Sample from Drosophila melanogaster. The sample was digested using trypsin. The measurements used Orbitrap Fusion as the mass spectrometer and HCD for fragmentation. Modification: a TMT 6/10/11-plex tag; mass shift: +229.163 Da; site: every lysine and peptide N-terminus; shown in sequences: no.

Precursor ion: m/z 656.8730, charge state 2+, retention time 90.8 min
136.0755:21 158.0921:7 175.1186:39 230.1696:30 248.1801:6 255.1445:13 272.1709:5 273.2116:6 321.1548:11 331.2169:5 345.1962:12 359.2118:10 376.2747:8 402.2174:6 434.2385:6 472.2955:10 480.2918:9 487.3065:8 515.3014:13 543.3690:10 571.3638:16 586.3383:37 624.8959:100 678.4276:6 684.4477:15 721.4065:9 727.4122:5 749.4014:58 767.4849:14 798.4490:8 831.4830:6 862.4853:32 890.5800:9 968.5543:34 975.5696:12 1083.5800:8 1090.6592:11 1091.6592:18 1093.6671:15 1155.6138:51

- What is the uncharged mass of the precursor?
  1311.731 Da; that is (m/z − 1.00728) times 2.

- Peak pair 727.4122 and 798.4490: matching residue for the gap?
  The gap equals 71.0368 and corresponds to alanine (A), which has a residue mass of 71.0371.

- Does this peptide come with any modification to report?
  None.

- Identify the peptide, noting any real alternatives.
  DGLAYILYR
Match confidence: 0.99

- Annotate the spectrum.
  {"175.1186": "y1", "727.4122": "y5", "798.4490": "y6", "968.5543": "y8", "345.1962": "b1", "402.2174": "b2", "515.3014": "b3", "586.3383": "b4", "749.4014": "b5", "862.4853": "b6", "975.5696": "b7", "158.0921": "y1-17", "321.1548": "y2-17", "434.2385": "y3-17", "487.3065": "a3", "721.4065": "a5", "136.0755": "Y immonium", "230.1696": "cleaved tag"}

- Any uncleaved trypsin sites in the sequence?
  Zero missed sites.

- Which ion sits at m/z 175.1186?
  The signal at m/z 175.1186 corresponds to y1, namely the last residue (R), charge 1+.